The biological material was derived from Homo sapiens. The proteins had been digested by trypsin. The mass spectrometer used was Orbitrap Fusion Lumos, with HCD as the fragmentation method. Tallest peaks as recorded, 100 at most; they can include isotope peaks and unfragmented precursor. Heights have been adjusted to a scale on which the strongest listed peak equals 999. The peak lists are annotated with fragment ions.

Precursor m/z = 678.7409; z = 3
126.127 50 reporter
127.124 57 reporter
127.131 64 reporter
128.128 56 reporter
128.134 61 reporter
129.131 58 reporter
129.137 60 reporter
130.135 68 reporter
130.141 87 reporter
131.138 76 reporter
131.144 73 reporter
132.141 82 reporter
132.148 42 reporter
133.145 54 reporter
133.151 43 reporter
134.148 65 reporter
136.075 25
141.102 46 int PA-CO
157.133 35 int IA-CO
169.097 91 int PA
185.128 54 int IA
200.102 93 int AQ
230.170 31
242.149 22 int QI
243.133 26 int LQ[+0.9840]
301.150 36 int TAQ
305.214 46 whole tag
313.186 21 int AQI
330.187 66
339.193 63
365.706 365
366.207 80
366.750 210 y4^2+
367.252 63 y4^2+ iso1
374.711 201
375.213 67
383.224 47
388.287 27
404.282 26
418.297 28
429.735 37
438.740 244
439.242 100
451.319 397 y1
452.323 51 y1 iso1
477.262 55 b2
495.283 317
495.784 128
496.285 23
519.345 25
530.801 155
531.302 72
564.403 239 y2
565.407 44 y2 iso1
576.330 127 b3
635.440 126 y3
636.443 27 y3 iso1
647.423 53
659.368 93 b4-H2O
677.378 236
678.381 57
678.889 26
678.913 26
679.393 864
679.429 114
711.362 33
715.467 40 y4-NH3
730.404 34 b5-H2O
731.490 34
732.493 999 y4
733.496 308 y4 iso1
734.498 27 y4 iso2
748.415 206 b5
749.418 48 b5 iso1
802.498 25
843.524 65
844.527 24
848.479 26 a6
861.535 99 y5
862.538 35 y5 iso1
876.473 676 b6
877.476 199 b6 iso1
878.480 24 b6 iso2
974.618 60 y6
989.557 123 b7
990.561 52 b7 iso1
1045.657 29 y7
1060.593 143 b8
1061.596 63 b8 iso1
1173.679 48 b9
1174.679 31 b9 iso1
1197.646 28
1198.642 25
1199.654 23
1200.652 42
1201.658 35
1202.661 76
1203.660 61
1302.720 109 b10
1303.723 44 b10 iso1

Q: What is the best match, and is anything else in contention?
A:
#1 [+304.2071]-GDVTAQIALQ[+0.9840]PALK[+304.2071] (prob. 0.99)

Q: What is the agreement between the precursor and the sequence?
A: The m/z should be 678.7412 in theory, so the error is -0.5 ppm.